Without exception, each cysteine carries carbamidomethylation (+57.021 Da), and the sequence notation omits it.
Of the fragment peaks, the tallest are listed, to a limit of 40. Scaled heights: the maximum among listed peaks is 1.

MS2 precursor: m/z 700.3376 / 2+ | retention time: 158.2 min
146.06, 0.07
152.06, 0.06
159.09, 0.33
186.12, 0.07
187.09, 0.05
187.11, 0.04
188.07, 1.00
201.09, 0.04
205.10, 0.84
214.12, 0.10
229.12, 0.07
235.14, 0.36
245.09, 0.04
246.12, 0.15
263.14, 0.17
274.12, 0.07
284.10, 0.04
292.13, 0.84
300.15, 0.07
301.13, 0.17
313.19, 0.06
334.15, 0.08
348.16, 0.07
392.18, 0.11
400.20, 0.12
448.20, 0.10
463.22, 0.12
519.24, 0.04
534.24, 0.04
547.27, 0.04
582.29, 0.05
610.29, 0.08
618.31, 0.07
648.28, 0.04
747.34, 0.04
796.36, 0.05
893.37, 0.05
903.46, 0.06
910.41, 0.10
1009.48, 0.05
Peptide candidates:
* YVEAFWNVVSW - 0.99
Calculated monoisotopic mass: 1398.6608 Da
Mass error: -0.1 ppm
Explained intensity: 72%
Backbone bonds with an ion: 9 of 10
Protein match: Superoxide dismutase (sodB, Q1LR01)
Location: 174-184
Precursor neutral mass: 1398.661 Da
Order not shown by the fragments: Y1-V2
Peak identities: [(205.10, "y1 +W"), (292.13, "y2 +S"), (263.14, "b2 +YV"), (392.18, "b3 +E"), (463.22, "b4 +A"), (610.29, "b5 +F"), (796.36, "b6 +W"), (910.41, "b7 +N"), (1009.48, "b8 +V"), (187.09, "y1-H2O"), (274.12, "y2-H2O"), (235.14, "a2"), (582.29, "a5"), (186.12, "internal-NV-CO"), (187.11, "internal-VS"), (201.09, "internal-EA"), (214.12, "internal-NV"), (229.12, "internal-VE"), (300.15, "internal-VEA"), (301.13, "internal-WN"), (313.19, "internal-NVV"), (334.15, "internal-FW"), (348.16, "internal-EAF"), (400.20, "internal-WNV"), (448.20, "internal-FWN"), (534.24, "internal-EAFW"), (547.27, "internal-FWNV"), (159.09, "Imm-W")]

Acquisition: Species of origin: Cupriavidus metallidurans CH34. Proteolytic enzyme: trypsin. Acquisition: HCD on Orbitrap Exploris 480.